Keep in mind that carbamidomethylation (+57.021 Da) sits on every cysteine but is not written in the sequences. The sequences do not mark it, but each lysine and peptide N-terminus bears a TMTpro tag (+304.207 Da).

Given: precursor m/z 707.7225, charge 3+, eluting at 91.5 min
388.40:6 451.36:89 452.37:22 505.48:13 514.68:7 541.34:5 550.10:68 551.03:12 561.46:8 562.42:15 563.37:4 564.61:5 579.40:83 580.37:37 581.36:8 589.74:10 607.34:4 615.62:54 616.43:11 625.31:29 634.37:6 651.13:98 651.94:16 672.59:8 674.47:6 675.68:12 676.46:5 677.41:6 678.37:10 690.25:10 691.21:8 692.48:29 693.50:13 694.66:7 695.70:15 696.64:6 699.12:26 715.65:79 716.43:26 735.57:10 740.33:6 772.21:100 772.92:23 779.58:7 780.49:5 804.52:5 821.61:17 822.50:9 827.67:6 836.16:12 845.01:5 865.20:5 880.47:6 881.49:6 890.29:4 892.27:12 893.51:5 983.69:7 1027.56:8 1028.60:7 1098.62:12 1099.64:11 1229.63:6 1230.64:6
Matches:
  GGSTATTFAMAELQK - very high
Modified residues: only the fixed ones | Elemental formula: C80[13C]14H155N19[15N]4O29S | Monoisotopic mass: 2120.1433 Da | Observed mass: 2120.146 Da | Order not fixed by the main ion series: G1-T4, T7-F8
Annotated peaks:
ion	m/z
y1	451.36
y1 M+1	452.37
b8-H2O++	505.48
b9++	550.10
y2-H2O	561.46
y2-NH3	562.42
y2-NH3 M+1	563.37
y2	579.40
y2 M+1	580.37
b4	607.34
b10++	615.62
b11++	651.13
y3-H2O	674.47
b5	678.37
y3	692.48
y3 M+1	693.50
b12++	715.65
b13++	772.21
b6	779.58
b6 M+1	780.49
y4-NH3	804.52
y4	821.61
y4 M+1	822.50
b14++	836.16
b8	1027.56
b9	1098.62
b10	1229.63
b10 M+1	1230.64

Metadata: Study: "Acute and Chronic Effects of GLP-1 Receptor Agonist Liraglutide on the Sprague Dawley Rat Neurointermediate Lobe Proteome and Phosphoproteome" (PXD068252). organism=Rattus norvegicus. Sample details: material: neurointermediate lobe of pituitary; strain: Sprague Dawley; fraction: 12. The enzyme used for digestion was trypsin. MS2 spectra: CID, acquired on Orbitrap Fusion Lumos. The fragment scans are low resolution (about ±0.5 m/z).